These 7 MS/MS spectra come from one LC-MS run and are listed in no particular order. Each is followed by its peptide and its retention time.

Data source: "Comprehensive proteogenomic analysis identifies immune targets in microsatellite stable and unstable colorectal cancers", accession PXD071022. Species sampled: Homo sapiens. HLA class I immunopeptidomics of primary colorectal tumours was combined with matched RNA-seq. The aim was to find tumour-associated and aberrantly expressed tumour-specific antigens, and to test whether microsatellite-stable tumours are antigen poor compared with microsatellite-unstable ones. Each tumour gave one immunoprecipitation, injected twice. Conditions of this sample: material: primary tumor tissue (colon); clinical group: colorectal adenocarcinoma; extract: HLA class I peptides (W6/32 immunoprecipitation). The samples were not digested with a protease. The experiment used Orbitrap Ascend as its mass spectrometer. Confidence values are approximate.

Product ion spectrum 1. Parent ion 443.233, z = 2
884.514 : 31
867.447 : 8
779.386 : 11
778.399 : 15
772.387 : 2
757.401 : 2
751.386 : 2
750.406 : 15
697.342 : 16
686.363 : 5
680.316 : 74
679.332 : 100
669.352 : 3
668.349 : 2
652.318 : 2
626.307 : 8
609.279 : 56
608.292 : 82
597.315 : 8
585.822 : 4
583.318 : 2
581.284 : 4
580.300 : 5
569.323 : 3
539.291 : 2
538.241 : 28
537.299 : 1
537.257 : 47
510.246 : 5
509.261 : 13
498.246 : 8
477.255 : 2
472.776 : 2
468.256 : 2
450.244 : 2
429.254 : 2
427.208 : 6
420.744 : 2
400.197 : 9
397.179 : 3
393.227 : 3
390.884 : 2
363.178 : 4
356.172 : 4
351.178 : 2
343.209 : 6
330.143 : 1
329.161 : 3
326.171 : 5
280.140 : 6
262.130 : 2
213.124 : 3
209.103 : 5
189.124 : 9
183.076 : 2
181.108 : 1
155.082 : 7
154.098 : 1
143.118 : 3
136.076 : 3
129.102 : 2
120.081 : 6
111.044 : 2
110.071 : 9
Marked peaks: 679.33 -> b7-H2O; 608.29 -> b6-H2O; 680.32 -> b7-NH3; 609.28 -> b6-NH3; 537.26 -> b5-H2O; 538.24 -> b5-NH3; 697.34 -> b7; 778.40 -> b8-H2O; 779.39 -> b8-NH3; 400.20 -> b4-H2O; 110.07 -> imm H; 189.12 -> y2; 626.31 -> b6; 120.08 -> imm F; 427.21 -> AFAH internal; 280.14 -> AHA internal; 686.36 -> y7; 209.10 -> AH internal; 356.17 -> FAH internal; 329.16 -> b3-H2O; 669.35 -> a7; 468.26 -> y5; 757.40 -> y8; 539.29 -> y6; 183.08 -> b2-NH3; 351.18 -> AHAA internal; 330.14 -> b3-NH3; 181.11 -> AH-CO internal
Call: QAFAHAAVA
Estimated confidence: very high
Next best: none close
tR = 34.9 min

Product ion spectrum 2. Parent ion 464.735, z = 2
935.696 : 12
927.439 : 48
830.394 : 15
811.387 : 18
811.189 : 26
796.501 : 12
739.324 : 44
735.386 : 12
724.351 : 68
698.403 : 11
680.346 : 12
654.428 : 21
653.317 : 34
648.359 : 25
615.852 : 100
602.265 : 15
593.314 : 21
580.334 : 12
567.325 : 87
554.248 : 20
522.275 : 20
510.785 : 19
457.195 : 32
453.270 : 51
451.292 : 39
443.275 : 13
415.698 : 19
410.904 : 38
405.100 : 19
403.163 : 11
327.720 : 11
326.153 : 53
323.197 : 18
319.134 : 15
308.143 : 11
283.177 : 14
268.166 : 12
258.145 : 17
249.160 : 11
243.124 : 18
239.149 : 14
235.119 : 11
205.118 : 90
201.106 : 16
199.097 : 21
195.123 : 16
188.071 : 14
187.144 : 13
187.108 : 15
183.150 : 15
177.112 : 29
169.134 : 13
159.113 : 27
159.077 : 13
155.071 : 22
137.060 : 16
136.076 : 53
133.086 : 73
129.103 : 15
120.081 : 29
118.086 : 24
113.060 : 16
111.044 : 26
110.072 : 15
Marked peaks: 205.12 -> y2; 724.35 -> b7; 326.15 -> b3; 653.32 -> b6; 457.20 -> b4; 118.09 -> y1; 593.31 -> PPMPVA internal; 554.25 -> b5; 522.28 -> PPMPV internal; 811.39 -> b8; 258.15 -> y3-H2O; 201.11 -> a2; 187.11 -> y2-H2O; 268.17 -> PVA internal; 308.14 -> b3-H2O
Call: MPPMPVASV
Estimated confidence: very high
Next best: none close
tR = 79.4 min

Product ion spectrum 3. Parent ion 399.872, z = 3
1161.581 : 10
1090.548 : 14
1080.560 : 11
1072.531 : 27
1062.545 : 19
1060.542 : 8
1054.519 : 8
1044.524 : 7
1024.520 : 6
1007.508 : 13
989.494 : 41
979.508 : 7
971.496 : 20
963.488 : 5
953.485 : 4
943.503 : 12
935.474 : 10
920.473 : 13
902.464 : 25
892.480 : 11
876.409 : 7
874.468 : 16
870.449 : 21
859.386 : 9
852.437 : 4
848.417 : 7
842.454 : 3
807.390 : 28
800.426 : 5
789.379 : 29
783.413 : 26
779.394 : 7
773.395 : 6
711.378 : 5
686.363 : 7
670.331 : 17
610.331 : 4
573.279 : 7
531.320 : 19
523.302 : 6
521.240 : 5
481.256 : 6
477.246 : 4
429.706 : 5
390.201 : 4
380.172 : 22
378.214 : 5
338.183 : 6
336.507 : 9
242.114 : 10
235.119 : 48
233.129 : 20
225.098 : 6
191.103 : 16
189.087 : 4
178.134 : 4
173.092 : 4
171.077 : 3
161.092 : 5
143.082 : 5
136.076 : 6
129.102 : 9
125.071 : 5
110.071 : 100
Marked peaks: 110.07 -> imm H; 235.12 -> b2; 989.49 -> b9-H2O; 789.38 -> b7-H2O; 807.39 -> b7; 902.46 -> b8-H2O; 380.17 -> b3-H2O; 670.33 -> b6; 191.10 -> y2; 1090.55 -> b10-H2O; 1007.51 -> b9; 920.47 -> b8; 892.48 -> a8; 1060.54 -> y10; 779.39 -> a7; 979.51 -> a9; 225.10 -> SH internal; 338.18 -> SHL internal; 136.08 -> imm Y; 161.09 -> ST-CO internal; 800.43 -> y8; 963.49 -> y9; 189.09 -> ST internal; 173.09 -> y2-H2O; 171.08 -> ST-H2O internal
Call: HPYGKSHLSTA
Estimated confidence: very high
Next best: none close
tR = 14.5 min

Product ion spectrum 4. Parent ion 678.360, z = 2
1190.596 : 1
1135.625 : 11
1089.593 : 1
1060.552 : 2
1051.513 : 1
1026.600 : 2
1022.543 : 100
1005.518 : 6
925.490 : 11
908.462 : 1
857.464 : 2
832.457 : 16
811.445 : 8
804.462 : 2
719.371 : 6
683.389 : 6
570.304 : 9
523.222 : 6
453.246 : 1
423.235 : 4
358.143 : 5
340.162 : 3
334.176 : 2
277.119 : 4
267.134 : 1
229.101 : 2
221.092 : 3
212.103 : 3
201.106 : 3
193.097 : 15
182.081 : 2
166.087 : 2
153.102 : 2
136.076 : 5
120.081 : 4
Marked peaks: 1022.54 -> y8; 193.10 -> a2; 1135.63 -> y9; 925.49 -> y7; 570.30 -> y4; 811.45 -> y6; 1005.52 -> y8-NH3; 683.39 -> y5; 136.08 -> imm Y; 423.24 -> y3; 120.08 -> imm F; 221.09 -> b2; 212.10 -> PN internal; 340.16 -> PNQ internal; 166.09 -> y1; 334.18 -> b3; 1089.59 -> b9; 453.25 -> LPNQ internal; 908.46 -> y7-NH3; 267.13 -> y2
Call: GYLPNQLFRTF
Estimated confidence: very high
Next best: none close
tR = 110.9 min

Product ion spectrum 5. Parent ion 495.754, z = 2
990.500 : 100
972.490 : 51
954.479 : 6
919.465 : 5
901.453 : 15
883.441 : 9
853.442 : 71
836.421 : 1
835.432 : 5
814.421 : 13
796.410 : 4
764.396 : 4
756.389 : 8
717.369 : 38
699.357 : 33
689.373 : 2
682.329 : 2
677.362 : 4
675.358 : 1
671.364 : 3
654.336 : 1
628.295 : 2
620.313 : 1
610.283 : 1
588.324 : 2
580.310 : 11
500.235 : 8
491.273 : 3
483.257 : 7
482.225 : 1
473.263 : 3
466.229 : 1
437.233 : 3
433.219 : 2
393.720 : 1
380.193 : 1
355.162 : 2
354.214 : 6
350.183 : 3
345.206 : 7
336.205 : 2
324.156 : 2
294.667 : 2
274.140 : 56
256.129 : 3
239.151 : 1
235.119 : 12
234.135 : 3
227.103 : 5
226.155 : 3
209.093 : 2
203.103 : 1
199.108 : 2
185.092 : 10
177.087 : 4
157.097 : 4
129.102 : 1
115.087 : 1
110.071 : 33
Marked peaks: 990.50 -> p; 853.44 -> y8; 274.14 -> y3; 717.37 -> b6; 699.36 -> b6-H2O; 110.07 -> imm H; 901.45 -> b8; 814.42 -> b7; 235.12 -> b2; 580.31 -> PKQPE internal; 185.09 -> PS internal; 883.44 -> b8-H2O; 756.39 -> y7; 500.24 -> y5; 345.21 -> b3-H2O; 483.26 -> KQPE internal; 354.21 -> PKQ internal; 835.43 -> y8-H2O; 227.10 -> PE internal; 177.09 -> y2; 677.36 -> PKQPEP internal; 157.10 -> PS-CO internal; 796.41 -> b7-H2O; 491.27 -> b4; 473.26 -> b4-H2O; 226.16 -> PK internal; 350.18 -> b6-H2O^2; 256.13 -> y3-H2O; 355.16 -> QPE internal; 324.16 -> PEP internal; 588.32 -> b5; 689.37 -> a6; 209.09 -> PE-H2O internal; 294.67 -> b5^2; 199.11 -> PE-CO internal; 628.30 -> y6; 836.42 -> y8-NH3; 482.23 -> y5-H2O; 610.28 -> y6-H2O
Call: HPKQPEPSA
Estimated confidence: very high
Next best: none close
tR = 12.1 min

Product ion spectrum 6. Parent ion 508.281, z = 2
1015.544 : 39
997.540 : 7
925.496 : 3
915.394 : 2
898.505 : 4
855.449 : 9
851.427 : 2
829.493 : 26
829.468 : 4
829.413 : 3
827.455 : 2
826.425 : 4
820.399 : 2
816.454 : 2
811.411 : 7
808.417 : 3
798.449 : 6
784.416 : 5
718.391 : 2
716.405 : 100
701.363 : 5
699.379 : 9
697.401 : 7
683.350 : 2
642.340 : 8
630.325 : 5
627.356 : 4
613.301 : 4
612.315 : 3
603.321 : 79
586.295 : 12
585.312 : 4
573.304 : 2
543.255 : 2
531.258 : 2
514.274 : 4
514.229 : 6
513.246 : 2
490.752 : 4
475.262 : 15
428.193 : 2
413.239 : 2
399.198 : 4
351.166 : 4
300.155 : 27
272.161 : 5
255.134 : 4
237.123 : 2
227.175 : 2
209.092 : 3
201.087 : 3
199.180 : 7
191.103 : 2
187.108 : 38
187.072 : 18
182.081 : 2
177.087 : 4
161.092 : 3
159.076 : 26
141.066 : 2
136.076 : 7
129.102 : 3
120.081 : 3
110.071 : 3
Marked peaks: 716.41 -> y6; 603.32 -> y5; 300.16 -> b3; 829.49 -> y7; 159.08 -> a2; 187.07 -> b2; 475.26 -> y4; 586.30 -> y5-NH3; 699.38 -> y6-NH3; 199.18 -> LL-CO internal; 697.40 -> b6; 798.45 -> b7; 272.16 -> a3; 514.27 -> QRTQ internal; 585.31 -> y5-H2O; 201.09 -> y2-NH3; 413.24 -> b4; 227.18 -> LL internal
Call: DALLQRTQA
Estimated confidence: very high
Next best: none close
tR = 39.6 min

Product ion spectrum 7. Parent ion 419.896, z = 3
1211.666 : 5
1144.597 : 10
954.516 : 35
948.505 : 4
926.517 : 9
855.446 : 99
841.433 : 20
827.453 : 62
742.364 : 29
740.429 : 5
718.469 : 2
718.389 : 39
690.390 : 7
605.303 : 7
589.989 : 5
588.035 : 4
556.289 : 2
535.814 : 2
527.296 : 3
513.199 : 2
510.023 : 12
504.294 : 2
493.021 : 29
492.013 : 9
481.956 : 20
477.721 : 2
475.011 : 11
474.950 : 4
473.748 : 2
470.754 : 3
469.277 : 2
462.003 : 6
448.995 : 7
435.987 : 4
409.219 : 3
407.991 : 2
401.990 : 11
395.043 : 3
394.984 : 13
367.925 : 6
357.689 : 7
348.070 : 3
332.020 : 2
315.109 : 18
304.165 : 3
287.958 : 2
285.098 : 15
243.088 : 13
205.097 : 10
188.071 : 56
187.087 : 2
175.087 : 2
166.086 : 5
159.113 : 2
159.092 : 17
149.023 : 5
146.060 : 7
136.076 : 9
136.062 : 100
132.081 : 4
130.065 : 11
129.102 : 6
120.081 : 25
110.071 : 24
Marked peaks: 855.45 -> b7; 827.45 -> a7; 718.39 -> b6; 954.52 -> b8; 110.07 -> imm H; 159.09 -> imm W; 205.10 -> y1; 1144.60 -> y9; 136.08 -> imm Y; 926.52 -> a8; 690.39 -> a6; 527.30 -> b9^2; 304.17 -> y2; 187.09 -> y1-H2O
Call: ITRSPYHVVW
Estimated confidence: very high
Next best: none close
tR = 69.0 min